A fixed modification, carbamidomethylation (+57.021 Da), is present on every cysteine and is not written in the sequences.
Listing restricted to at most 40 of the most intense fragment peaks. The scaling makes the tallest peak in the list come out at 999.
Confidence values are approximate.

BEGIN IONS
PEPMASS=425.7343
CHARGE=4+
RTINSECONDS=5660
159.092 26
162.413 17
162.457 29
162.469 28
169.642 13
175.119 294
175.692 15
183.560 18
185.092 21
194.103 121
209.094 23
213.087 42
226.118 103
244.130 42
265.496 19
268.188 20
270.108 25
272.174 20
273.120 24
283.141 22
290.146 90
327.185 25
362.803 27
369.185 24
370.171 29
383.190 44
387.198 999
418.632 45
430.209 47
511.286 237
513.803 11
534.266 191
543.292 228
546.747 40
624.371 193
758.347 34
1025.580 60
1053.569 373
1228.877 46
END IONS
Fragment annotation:
y1+ +R: 175.119
y2+ +D: 290.146
y3+ +P: 387.198
y3++: 194.103
y4+ +F: 534.266
b2+ +DK: 244.130
b3+ +W: 430.209
b4+ +L: 543.292
b9+: 1053.569
y2-NH3+: 273.120
y3-H2O+: 369.185
y3-NH3+: 370.171
b2-H2O+: 226.118
a9+: 1025.580
internal PD-CO: 185.092
internal PD: 213.087
internal PDG: 270.108
internal PDGL: 383.190
imm. W: 159.092
Proposed peptide: DKWLKPDGLIFPDR 99%
Precursor mass error: -0.7 ppm | Explained intensity: 76% | Cleavages seen: 8 of 13 | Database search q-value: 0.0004 | Order not fixed by the main ion series: D1-K2, K5-L9

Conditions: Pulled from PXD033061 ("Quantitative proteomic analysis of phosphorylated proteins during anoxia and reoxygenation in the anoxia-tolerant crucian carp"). The origin of the sample is Carassius carassius. Digestion protease: trypsin. Spectra were acquired on Q Exactive.